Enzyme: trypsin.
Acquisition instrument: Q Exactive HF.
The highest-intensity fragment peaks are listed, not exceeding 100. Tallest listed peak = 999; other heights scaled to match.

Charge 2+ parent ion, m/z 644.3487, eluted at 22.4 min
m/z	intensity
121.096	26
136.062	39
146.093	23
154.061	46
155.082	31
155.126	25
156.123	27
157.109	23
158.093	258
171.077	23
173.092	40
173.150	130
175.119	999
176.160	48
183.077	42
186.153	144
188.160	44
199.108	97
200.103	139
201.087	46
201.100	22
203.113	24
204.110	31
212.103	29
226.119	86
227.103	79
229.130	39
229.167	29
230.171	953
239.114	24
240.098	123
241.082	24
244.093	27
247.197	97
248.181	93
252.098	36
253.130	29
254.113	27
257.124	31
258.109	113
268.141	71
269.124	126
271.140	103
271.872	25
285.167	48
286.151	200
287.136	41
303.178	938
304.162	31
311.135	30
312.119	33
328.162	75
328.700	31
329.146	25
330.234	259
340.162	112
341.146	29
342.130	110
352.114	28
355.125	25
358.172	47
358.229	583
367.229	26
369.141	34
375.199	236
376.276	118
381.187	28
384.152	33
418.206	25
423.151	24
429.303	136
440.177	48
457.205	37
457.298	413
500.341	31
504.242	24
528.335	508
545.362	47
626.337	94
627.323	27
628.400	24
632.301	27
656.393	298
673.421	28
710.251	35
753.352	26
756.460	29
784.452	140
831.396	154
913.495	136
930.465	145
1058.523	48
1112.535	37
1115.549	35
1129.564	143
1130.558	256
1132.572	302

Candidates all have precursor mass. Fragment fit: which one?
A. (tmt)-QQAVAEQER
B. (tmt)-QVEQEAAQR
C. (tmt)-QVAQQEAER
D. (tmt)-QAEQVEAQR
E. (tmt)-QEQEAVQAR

Candidate C: (tmt)-QVAQQEAER. Match counts for b and y ions: 6 for A, 6 for B, 13 for C, 4 for D and 3 for E.

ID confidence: high, 99%
Ion assignments: 175.119 is y1; 304.162 is y2; 375.199 is y3; 504.242 is y4; 632.301 is y5; 831.396 is y7; 930.465 is y8; 358.229 is b1; 457.298 is b2; 528.335 is b3; 656.393 is b4; 784.452 is b5; 913.495 is b6; 157.109 is y1-H2O; 158.093 is y1-NH3; 286.151 is y2-H2O; 287.136 is y2-NH3; 358.172 is y3-NH3; 330.234 is a1; 429.303 is a2; 500.341 is a3; 628.400 is a4; 756.460 is a5; 173.092 is int. EA-CO; 183.077 is int. EA-H2O; 200.103 is int. AQ; 201.087 is int. EA; 229.130 is int. QQ-CO; 240.098 is int. QE-H2O; 257.124 is int. QQ; 258.109 is int. QE; 311.135 is int. QEA-H2O; 328.162 is int. AQQ; 329.146 is int. QEA; 457.205 is int. AQQE; 230.171 is cleaved tag